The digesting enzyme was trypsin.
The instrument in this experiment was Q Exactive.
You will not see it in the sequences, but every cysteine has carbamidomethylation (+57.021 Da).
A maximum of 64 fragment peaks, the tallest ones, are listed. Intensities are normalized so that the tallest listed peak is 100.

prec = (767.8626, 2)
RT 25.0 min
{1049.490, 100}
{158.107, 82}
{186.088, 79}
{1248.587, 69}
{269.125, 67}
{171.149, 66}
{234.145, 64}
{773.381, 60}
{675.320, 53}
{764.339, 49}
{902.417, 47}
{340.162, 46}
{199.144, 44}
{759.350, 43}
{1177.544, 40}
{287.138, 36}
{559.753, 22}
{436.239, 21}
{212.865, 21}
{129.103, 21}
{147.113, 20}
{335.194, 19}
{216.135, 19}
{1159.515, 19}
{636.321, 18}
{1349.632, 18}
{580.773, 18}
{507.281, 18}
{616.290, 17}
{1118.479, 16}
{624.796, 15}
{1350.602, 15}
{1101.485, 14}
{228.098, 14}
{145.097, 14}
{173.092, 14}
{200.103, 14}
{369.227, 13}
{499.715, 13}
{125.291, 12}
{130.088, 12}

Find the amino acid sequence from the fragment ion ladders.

The 2+ precursor ion, m/z 767.8626, has neutral mass 1533.711 Da.

y-ion ladder, read starting at the C-terminus, from H2O plus a proton (19.018):
y1 147.113: +128.095 = K
y2 234.145: +87.032 = S
y3 335.194: +101.049 = T
y4 436.239: +101.045 = T
y5 507.281: +71.042 = A
y6 636.321: +129.040 = E
y7 773.381: +137.060 = H
y8 902.417: +129.036 = E
y9 1049.490: +147.073 = F
y10 1177.544: +128.054 = Q
y11 1248.587: +71.043 = A
y12 1349.632: +101.045 = T
Intact peptide (MH+) less the final y ion: 185.09 = a gap that could be A + N, or G + Q

Series: b; read from: N-terminus; start: a proton (1.007):
b2 186.088: +185.081 = a gap that could be A + N, or G + Q
b3 287.138: +101.050 = T

Together the steps give <gap 185.081>TAQFEHEATTSK, with each open stretch written as its mass.

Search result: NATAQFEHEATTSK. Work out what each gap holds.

NA weighs 185.080, for the gap of 185.081.
Whole peptide: calculated 1533.706 Da, measured 1533.711.

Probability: 99%
Assigned peaks:
1049.490,y9
186.088,b2
1248.587,y11
269.125,b3-H2O
234.145,y2
773.381,y7
675.320,y12 2+
902.417,y8
340.162,b4-H2O
759.350,p-NH3 2+
1177.544,y10
287.138,b3
436.239,y4
129.103,y1-H2O
147.113,y1
335.194,y3
216.135,y2-H2O
636.321,y6
1349.632,y12
580.773,y10-NH3 2+
507.281,y5
616.290,y11-NH3 2+
624.796,y11 2+
145.097,int AT-CO
173.092,int AT
200.103,int AQ
130.088,y1-NH3